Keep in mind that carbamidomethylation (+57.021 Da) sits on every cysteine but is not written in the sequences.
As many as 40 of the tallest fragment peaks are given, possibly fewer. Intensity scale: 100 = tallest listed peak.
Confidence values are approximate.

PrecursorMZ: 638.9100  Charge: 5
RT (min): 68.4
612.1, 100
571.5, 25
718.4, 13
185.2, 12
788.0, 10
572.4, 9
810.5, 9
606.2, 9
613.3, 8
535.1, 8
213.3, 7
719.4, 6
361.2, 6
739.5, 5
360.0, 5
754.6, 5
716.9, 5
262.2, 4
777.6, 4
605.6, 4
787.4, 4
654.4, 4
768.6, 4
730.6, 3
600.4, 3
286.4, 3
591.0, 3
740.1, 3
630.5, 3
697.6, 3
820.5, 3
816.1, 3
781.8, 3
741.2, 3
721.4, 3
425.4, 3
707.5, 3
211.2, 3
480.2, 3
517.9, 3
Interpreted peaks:
mz,ion
571.5,y5+
718.4,y6+
185.2,a2+
572.4,y5+ 13C
213.3,b2+
719.4,y6+ 13C
361.2,y3+
262.2,y2+
Top candidate: VLVDHFGYTTDGKHEQDM(ox)VNGIM(ox)PIVDK (highly likely)
Modifications: oxidation on M18 and oxidation on M23; Elemental formula: C139H216N36O46S2; Mass error: +0.8 ppm; Share of listed intensity explained: 26%; Backbone bonds with an ion: 5 of 27; Measured neutral mass: 3189.514 Da; Order not fixed by the main ion series: V1-L2, V3-I22, P24-I25, D27-K28

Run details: Recorded for this sample: material: plasma extracellular vesicles. The proteins had been digested by trypsin. Run on Orbitrap Fusion Lumos, fragmented with HCD. MS2 resolution: low (0.5 m/z tolerance).